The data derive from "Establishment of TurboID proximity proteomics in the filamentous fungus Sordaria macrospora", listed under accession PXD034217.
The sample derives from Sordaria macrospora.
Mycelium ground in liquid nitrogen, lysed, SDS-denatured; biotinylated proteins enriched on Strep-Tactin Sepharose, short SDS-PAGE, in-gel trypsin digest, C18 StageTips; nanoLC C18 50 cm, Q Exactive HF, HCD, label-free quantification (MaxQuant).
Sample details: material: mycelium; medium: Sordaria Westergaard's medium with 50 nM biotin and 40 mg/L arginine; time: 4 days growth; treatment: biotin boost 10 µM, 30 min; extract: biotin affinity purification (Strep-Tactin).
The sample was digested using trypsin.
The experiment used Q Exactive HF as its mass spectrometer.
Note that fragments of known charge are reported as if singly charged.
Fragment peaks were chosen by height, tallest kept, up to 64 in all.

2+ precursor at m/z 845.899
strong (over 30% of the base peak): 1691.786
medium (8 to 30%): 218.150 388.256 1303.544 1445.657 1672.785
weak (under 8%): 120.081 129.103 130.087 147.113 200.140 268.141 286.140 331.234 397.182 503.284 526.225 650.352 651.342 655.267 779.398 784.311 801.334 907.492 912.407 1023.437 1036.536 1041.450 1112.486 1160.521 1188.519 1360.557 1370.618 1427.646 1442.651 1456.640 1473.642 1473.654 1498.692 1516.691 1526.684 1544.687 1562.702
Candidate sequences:
1) [-17.0265]-QREEEEKEFDGLAK, 0.99
Elemental formula: C72H111N19O28
Theoretical neutral mass: 1689.7846 Da
Cleavages seen: 12 of 13
Protein's organism: Sordaria macrospora
Neutral mass: 1689.783 Da
Stretches of unproven order: Q1-R2
Peak assignments: 1303.544 -> b10 | 388.256 -> y4 | 1445.657 -> a12 | 218.150 -> y2 | 1516.691 -> a13 | 784.311 -> b6 | 1041.450 -> b8 | 1544.687 -> b13 | 912.407 -> b7 | 1526.684 -> b13-18 | 129.103 -> y1-18 | 655.267 -> b5 | 147.113 -> y1 | 1188.519 -> b9 | 526.225 -> b4 | 650.352 -> y6 | 1473.654 -> b12 | 779.398 -> y7 | 268.141 -> b2 | 130.087 -> y1-17 | 503.284 -> y5 | 1360.557 -> b11 | 200.140 -> y2-18 | 120.081 -> Imm-F | 907.492 -> y8 | 1023.437 -> b8-18 | 1036.536 -> y9 | 1160.521 -> a9 | 331.234 -> y3 | 286.140 -> DGL internal | 397.182 -> b3